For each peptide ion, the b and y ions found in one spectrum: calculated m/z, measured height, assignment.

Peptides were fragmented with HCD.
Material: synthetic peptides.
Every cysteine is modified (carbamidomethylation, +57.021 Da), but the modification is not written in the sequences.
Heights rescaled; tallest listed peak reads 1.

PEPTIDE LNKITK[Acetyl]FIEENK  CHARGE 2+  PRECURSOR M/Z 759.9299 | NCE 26
* (1291.726;0.12) "y_10"
* (1258.704;0.13) "b_10"
* (1163.631;0.61) "y_9"
* (1129.662;0.04) "b_9"
* (1050.547;1.00) "y_8"
* (1000.619;0.17) "b_8"
* (949.499;0.21) "y_7"
* (887.535;0.12) "b_7"
* (779.393;0.29) "y_6"
* (740.466;0.10) "b_6"
* (703.388;0.38) "y_11(2+)"
* (646.366;0.60) "y_10(2+)"
* (632.325;0.14) "y_5"
* (570.361;0.06) "b_5"
* (519.241;0.25) "y_4"
* (469.313;0.34) "b_4"
* (390.198;0.06) "y_3"
* (356.229;0.20) "b_3"
* (261.156;0.18) "y_2"
* (228.134;0.12) "b_2"
* (147.113;0.15) "y_1"

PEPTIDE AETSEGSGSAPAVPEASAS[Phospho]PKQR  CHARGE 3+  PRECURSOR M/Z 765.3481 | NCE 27
* (1417.683;0.06) "y_13"
* (1150.525;0.77) "y_10"
* (1144.512;0.06) "b_13"
* (1047.479;0.11) "y_21(2+)"
* (996.955;0.24) "y_20(2+)"
* (953.439;0.19) "y_19(2+)"
* (924.430;0.09) "y_8"
* (888.917;0.92) "y_18(2+)"
* (877.353;0.07) "b_10"
* (860.407;0.35) "y_17(2+)"
* (853.393;0.08) "y_7"
* (816.891;0.47) "y_16(2+)"
* (806.316;0.07) "b_9"
* (788.380;0.20) "y_15(2+)"
* (744.864;0.34) "y_14(2+)"
* (709.345;1.00) "y_13(2+)"
* (662.263;0.07) "b_7"
* (625.300;0.10) "y_11(2+)"
* (575.766;0.74) "y_10(2+)"
* (575.231;0.05) "b_6"
* (528.325;0.15) "y_4"
* (518.209;0.12) "b_5"
* (462.719;0.04) "y_8(2+)"
* (389.167;0.03) "b_4"
* (302.135;0.18) "b_3"
* (201.087;0.29) "b_2"
* (175.119;0.03) "y_1"

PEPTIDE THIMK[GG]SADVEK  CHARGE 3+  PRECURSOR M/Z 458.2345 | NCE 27
* (998.472;0.02) "b_8"
* (890.458;0.08) "y_7"
* (725.376;0.04) "b_5"
* (648.320;1.00) "y_6"
* (636.324;0.05) "y_10(2+)"
* (613.795;0.02) "b_10(2+)"
* (567.795;0.12) "y_9(2+)"
* (561.288;0.53) "y_5"
* (549.274;0.03) "b_9(2+)"
* (511.253;0.14) "y_8(2+)"
* (499.740;0.04) "b_8(2+)"
* (490.251;0.52) "y_4"
* (483.238;0.34) "b_4"
* (445.733;0.14) "y_7(2+)"
* (442.226;0.04) "b_7(2+)"
* (406.708;0.06) "b_6(2+)"
* (375.224;0.22) "y_3"
* (363.192;0.11) "b_5(2+)"
* (352.198;0.55) "b_3"
* (324.664;0.03) "y_6(2+)"
* (276.155;0.18) "y_2"
* (239.114;0.68) "b_2"
* (147.113;0.22) "y_1"

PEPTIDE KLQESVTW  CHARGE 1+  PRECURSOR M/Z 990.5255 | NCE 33
* (786.436;0.47) "b_7"
* (749.346;0.07) "y_6"
* (685.388;1.00) "b_6"
* (586.320;0.53) "b_5"
* (499.287;0.54) "b_4"
* (492.245;0.02) "y_4"
* (405.213;0.02) "y_3"
* (370.245;0.78) "b_3"
* (306.145;0.50) "y_2"
* (242.186;0.27) "b_2"
* (205.097;0.12) "y_1"

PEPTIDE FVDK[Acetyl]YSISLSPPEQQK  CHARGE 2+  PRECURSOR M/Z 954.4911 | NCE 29
* (1376.706;0.08) "y_12"
* (1213.642;0.21) "y_11"
* (1126.610;0.08) "y_10"
* (1013.526;0.29) "y_9"
* (926.494;0.08) "y_8"
* (895.456;0.02) "b_7"
* (813.410;0.31) "y_7"
* (782.372;0.03) "b_6"
* (726.378;1.00) "y_6"
* (695.340;0.06) "b_5"
* (629.325;0.11) "y_5"
* (532.277;0.14) "b_4"
* (403.230;0.03) "y_3"
* (362.171;0.04) "b_3"
* (275.171;0.02) "y_2"
* (247.144;0.07) "b_2"
* (147.113;0.02) "y_1"

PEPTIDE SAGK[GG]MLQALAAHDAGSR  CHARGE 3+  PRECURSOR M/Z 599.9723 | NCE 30
* (1340.674;0.02) "y_13"
* (1209.633;0.05) "y_12"
* (1156.614;0.03) "b_11"
* (1096.549;0.09) "y_11"
* (1014.540;0.03) "b_9"
* (968.491;0.28) "y_10"
* (901.456;0.12) "b_8"
* (897.454;0.21) "y_9"
* (830.419;0.05) "b_7"
* (820.420;0.35) "y_15(2+)"
* (791.910;0.15) "y_14(2+)"
* (784.370;0.60) "y_8"
* (713.333;0.42) "y_7"
* (702.360;0.06) "b_6"
* (670.841;1.00) "y_13(2+)"
* (642.295;0.44) "y_6"
* (605.320;0.61) "y_12(2+)"
* (589.276;0.10) "b_5"
* (548.778;0.30) "y_11(2+)"
* (505.237;0.28) "y_5"
* (484.749;0.27) "y_10(2+)"
* (458.236;0.16) "b_4"
* (451.232;0.06) "b_8(2+)"
* (449.230;0.13) "y_9(2+)"
* (415.713;0.02) "b_7(2+)"
* (392.688;0.19) "y_8(2+)"
* (390.210;0.28) "y_4"
* (357.170;0.11) "y_7(2+)"
* (321.651;0.23) "y_6(2+)"
* (319.172;0.04) "y_3"
* (216.098;0.06) "b_3"
* (175.119;0.05) "y_1"
* (159.076;0.22) "b_2"

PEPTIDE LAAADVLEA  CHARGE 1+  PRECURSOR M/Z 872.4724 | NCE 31
* (783.425;0.08) "b_8"
* (654.382;0.22) "b_7"
* (541.298;1.00) "b_6"
* (442.230;0.88) "b_5"
* (332.182;0.09) "y_3"
* (327.203;0.18) "b_4"
* (256.166;0.46) "b_3"
* (219.098;0.06) "y_2"
* (185.128;0.34) "b_2"

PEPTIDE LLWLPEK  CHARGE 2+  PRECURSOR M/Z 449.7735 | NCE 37
* (785.456;0.01) "y_6"
* (672.372;0.06) "y_5"
* (486.292;0.14) "y_4"
* (373.208;1.00) "y_3"
* (276.155;0.13) "y_2"
* (227.175;0.06) "b_2"
* (147.113;0.16) "y_1"

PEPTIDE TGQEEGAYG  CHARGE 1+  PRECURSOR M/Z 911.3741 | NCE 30
* (836.342;0.12) "b_8"
* (673.279;0.49) "b_7"
* (602.242;0.24) "b_6"
* (545.220;0.39) "b_5"
* (496.204;0.10) "y_5"
* (416.178;0.76) "b_4"
* (287.135;1.00) "b_3"
* (239.103;0.36) "y_2"
* (159.076;0.15) "b_2"

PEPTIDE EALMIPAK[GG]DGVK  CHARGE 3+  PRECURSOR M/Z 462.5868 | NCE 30
* (941.541;0.02) "y_8"
* (828.457;0.34) "y_7"
* (731.405;0.14) "y_6"
* (660.367;0.09) "y_5"
* (558.296;0.02) "b_5"
* (471.274;0.09) "y_8(2+)"
* (445.212;0.04) "b_4"
* (418.230;0.06) "y_4"
* (414.732;1.00) "y_7(2+)"
* (366.206;0.01) "y_6(2+)"
* (314.171;0.11) "b_3"
* (303.203;0.08) "y_3"
* (201.087;0.06) "b_2"
* (147.113;0.08) "y_1"

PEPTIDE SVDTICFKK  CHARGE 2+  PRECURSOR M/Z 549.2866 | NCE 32
* (911.466;1.00) "y_7"
* (796.439;0.21) "y_6"
* (695.391;0.15) "y_5"
* (582.307;0.22) "y_4"
* (505.771;0.05) "y_8(2+)"
* (456.236;0.13) "y_7(2+)"
* (422.276;0.09) "y_3"
* (403.182;0.04) "b_4"
* (398.723;0.03) "y_6(2+)"
* (302.135;0.09) "b_3"
* (275.208;0.08) "y_2"
* (187.108;0.34) "b_2"
* (147.113;0.09) "y_1"

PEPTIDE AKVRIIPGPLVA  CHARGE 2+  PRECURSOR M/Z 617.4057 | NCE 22
* (1045.688;0.06) "b_10"
* (835.551;0.03) "b_8"
* (681.477;0.22) "b_6"
* (572.882;1.00) "b_11(2+)"
* (553.334;0.22) "y_6"
* (523.348;0.53) "b_10(2+)"
* (466.806;0.07) "b_9(2+)"
* (399.260;0.02) "y_4"
* (189.123;0.06) "y_2"